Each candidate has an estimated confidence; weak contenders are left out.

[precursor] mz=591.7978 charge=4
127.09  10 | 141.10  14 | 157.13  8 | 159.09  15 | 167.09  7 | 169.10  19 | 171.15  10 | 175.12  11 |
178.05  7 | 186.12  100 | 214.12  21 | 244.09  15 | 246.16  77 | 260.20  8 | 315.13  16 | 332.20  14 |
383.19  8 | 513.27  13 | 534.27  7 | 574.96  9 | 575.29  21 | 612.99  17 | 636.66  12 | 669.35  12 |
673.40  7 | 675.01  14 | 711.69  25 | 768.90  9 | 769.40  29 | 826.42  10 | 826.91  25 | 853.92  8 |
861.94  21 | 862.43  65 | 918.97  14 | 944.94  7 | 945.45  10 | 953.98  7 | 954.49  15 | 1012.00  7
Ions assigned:
175.12 → y1
246.16 → y2
673.40 → y6
669.35 → y11²⁺
769.40 → y13²⁺
513.27 → y13³⁺
826.91 → y14²⁺
862.43 → y15²⁺
575.29 → y15³⁺
918.97 → y16²⁺
612.99 → y16³⁺
954.49 → y17²⁺
636.66 → y17³⁺
1012.00 → y18²⁺
675.01 → y18³⁺
214.12 → b2
853.92 → y15-NH3²⁺
186.12 → a2
244.09 → int(QD)
315.13 → int(QDA)
Proposed peptide: NVQDAIADAEQRGEH(cam)ALKDAR, 40%; alternatively NVQDAIADAEQRGE(cam)HALKDAR, 20%
Positional isomers that this scan does not fully resolve.
Precursor neutral mass: 2363.162 Da

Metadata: This one is from Mus musculus. Recorded for this sample: extract: gel band, in-gel tryptic digest. The protease used was trypsin. Note that the data were acquired on Q Exactive with HCD fragmentation.